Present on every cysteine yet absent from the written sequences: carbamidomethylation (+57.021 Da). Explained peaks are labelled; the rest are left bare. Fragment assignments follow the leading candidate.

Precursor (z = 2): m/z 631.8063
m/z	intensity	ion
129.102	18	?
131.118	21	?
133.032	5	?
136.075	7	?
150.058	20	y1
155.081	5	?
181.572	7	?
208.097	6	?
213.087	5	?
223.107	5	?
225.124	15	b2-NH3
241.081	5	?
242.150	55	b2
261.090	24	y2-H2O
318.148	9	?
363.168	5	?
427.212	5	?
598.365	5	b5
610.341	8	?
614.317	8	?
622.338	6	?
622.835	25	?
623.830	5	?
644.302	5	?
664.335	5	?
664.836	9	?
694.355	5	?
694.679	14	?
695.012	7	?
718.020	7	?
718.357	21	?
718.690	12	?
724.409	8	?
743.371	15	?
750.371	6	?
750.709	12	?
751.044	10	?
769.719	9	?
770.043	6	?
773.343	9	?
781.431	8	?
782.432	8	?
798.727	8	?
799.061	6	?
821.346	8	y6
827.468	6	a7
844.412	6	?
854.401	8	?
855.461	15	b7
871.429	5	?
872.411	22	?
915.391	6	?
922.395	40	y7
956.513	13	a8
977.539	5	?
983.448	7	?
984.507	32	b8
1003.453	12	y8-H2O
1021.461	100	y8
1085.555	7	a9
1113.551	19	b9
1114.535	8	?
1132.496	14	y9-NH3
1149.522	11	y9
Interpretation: LQVTRQEEEM - 99%
Molecular formula: C51H87N15O20S; Theoretical neutral mass: 1261.5973 Da; Precursor error: +0.6 ppm; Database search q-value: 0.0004; Protein: Myosin-11 (MYH11, P35749); Residues: 845-854; Observed mass: 1261.598 Da; Cleavage: one end was not made by the enzyme; Stretches of unproven order: Q6-E7

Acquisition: Sample origin: Homo sapiens. Enzymatic digestion was performed using chymotrypsin. These are HCD spectra acquired on Orbitrap Eclipse.